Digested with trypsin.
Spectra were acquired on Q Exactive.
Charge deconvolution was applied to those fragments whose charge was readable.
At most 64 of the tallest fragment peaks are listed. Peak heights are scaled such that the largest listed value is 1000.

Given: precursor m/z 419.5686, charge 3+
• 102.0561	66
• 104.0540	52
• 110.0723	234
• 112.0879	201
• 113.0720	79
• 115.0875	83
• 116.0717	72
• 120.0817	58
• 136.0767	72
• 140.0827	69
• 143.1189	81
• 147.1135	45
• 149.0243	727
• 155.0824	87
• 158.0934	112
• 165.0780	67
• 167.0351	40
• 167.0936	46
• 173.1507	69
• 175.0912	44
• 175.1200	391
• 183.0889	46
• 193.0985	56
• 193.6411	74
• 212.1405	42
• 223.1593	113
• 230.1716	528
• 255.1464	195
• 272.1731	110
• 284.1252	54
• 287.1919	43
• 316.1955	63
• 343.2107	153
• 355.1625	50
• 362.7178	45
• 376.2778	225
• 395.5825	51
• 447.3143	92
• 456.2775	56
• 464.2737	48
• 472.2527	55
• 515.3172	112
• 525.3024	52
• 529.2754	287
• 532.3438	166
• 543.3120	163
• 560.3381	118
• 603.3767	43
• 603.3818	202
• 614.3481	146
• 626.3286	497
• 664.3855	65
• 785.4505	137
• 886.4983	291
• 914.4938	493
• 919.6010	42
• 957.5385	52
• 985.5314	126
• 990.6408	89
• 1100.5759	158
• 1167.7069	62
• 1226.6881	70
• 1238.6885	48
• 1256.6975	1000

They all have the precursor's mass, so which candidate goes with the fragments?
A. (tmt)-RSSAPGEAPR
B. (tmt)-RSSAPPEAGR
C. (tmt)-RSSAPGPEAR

Choose A, (tmt)-RSSAPGEAPR.

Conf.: 99%
Fragment annotation:
y1 175.1200
y2 272.1731
y3 343.2107
y4 472.2527
y5 529.2754
y6 626.3286
b1 2+ 193.6411
b3 560.3381
b4 2+ 316.1955
b6 785.4505
b7 914.4938
b8 985.5314
y1-NH3 158.0934
y2-NH3 255.1464
b2-NH3 456.2775
b3-NH3 543.3120
b4-NH3 614.3481
a3 532.3438
a7 886.4983
a8 957.5385
precursor 1256.6975
int. PGE 284.1252
int. APGE 355.1625
immonium E 102.0561
immonium R-NH3 112.0879
intact tag 230.1716